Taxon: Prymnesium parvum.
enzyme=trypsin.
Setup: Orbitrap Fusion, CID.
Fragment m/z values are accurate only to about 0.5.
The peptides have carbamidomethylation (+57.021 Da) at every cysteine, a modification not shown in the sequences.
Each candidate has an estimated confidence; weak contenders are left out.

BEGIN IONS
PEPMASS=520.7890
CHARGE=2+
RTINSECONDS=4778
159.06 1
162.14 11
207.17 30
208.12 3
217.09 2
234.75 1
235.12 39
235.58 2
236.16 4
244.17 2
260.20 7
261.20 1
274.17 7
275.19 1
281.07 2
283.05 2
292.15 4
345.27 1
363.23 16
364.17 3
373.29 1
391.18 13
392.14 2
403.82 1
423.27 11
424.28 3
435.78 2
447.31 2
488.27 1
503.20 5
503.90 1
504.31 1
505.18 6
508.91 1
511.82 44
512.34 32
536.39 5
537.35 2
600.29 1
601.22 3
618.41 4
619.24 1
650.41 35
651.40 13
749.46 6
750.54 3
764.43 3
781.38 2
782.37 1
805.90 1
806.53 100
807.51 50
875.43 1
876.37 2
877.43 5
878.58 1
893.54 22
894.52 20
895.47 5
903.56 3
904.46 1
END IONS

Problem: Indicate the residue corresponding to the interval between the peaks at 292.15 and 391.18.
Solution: The gap is 99.03, which matches valine (V), residue mass 99.07.

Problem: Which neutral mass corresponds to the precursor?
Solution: It comes to 1039.563 Da, via (m/z − 1.00728) × 2.

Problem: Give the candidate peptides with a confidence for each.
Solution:
#1 FSGVNLYIK | firm, 99%

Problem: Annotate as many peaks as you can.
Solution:
  207.17 a2+
  235.12 b2+
  260.20 y2+
  274.17 b3-H2O+
  292.15 b3+
  363.23 a4+
  391.18 b4+
  392.14 b4+ iso1
  423.27 y3+
  424.28 y3+ iso1
  447.31 y8++
  505.18 b5+
  511.82 precursor-H2O++
  536.39 y4+
  537.35 y4+ iso1
  601.22 b6-NH3+
  618.41 b6+
  619.24 b6+ iso1
  650.41 y5+
  651.40 y5+ iso1
  749.46 y6+
  750.54 y6+ iso1
  764.43 b7-NH3+
  781.38 b7+
  782.37 b7+ iso1
  806.53 y7+
  807.51 y7+ iso1
  877.43 b8-NH3+
  878.58 b8-NH3+ iso1
  893.54 y8+
  894.52 b8+
  895.47 b8+ iso1